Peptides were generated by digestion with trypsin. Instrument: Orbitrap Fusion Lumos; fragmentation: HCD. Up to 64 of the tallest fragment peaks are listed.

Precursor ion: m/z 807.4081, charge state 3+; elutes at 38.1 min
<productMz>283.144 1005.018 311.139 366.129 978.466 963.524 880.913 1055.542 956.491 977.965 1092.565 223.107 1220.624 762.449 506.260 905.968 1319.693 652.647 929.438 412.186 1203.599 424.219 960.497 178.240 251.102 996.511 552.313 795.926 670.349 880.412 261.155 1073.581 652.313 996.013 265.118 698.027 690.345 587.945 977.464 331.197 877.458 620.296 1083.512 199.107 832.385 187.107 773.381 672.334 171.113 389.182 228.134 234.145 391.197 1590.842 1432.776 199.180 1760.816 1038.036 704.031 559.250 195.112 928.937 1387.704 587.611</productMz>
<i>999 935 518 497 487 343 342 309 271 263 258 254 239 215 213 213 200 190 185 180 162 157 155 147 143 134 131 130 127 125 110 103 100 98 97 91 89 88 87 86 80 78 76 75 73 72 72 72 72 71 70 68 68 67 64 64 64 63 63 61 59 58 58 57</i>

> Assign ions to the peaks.
internal TP-CO = 171.113, internal TP = 199.107, internal VQ = 228.134, y2 = 261.155, internal YT = 265.118, a2 = 283.144, b2 = 311.139, b3 = 412.186, y3 = 424.219, y4 = 552.313, y19³⁺ = 670.349, y20³⁺ = 704.031, y6 = 762.449, y15²⁺ = 795.926, y16²⁺ = 877.458, y17²⁺ = 905.968, y18²⁺ = 956.491, y9 = 963.524, y19-H2O²⁺ = 996.013, y19-NH3²⁺ = 996.511, y19²⁺ = 1005.018, y20²⁺ = 1055.542, b10-H2O = 1083.512, y10 = 1092.565, y11-NH3 = 1203.599, y11 = 1220.624, y12 = 1319.693, y13 = 1432.776, y15 = 1590.842

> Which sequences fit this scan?
FYTPTGYGTLVQEGGSPIKYNK [0.99]